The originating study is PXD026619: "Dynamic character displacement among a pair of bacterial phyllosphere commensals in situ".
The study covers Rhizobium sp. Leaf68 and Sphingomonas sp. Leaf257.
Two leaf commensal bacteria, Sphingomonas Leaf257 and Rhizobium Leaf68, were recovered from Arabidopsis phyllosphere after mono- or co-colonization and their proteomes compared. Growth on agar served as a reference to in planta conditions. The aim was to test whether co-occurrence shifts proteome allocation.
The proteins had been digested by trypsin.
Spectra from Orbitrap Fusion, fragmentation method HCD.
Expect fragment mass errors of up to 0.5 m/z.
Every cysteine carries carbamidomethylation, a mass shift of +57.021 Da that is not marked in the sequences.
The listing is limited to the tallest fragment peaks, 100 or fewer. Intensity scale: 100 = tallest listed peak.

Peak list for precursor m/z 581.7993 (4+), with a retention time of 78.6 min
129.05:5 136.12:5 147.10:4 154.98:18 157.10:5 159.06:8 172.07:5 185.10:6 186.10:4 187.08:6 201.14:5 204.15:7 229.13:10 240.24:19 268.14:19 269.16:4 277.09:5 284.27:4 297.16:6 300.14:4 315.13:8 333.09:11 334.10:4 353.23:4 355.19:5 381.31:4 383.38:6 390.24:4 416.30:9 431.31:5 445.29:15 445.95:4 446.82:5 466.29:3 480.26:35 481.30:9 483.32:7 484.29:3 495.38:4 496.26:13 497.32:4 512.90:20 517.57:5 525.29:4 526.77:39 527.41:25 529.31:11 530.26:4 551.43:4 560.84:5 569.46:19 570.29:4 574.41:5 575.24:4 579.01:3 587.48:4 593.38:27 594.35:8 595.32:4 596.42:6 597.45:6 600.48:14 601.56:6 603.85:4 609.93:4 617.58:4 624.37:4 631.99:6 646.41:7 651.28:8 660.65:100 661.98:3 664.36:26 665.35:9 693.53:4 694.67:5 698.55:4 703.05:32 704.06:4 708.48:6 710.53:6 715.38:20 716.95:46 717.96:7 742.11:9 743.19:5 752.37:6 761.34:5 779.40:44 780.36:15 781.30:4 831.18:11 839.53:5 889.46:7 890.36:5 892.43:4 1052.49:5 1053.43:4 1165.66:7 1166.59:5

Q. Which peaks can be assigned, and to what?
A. 147.10 y1, 204.15 y2, 480.26 y4, 593.38 y5, 664.36 y6, 779.40 y7, 892.43 y8, 742.11 y20+++, 159.06 b2, 525.29 b5, 624.37 b6, 752.37 b7, 889.46 b8, 445.29 b8++, 1052.49 b9, 526.77 b9++, 1165.66 b10, 631.99 b11++, 660.65 b12++, 716.95 b13++, 831.18 b15++, 315.13 y3-H2O, 761.34 y7-H2O, 651.28 b12-H2O++, 333.09 y3 or y6++, 136.12 Y immonium, 481.30 y4 isotope, 594.35 y5 isotope, 665.35 y6 isotope, 780.36 y7 isotope, 890.36 b8 isotope, 1053.43 b9 isotope, 1166.59 b10 isotope

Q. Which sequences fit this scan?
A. {"TGQTHVQHYLPGLLDAIM(+15.99)EGK": "near certain"}

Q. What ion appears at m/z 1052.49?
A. m/z 1052.49 corresponds to b9, i.e. the first 9 residues (TGQTHVQHY), charge 1+.

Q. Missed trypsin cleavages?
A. None present.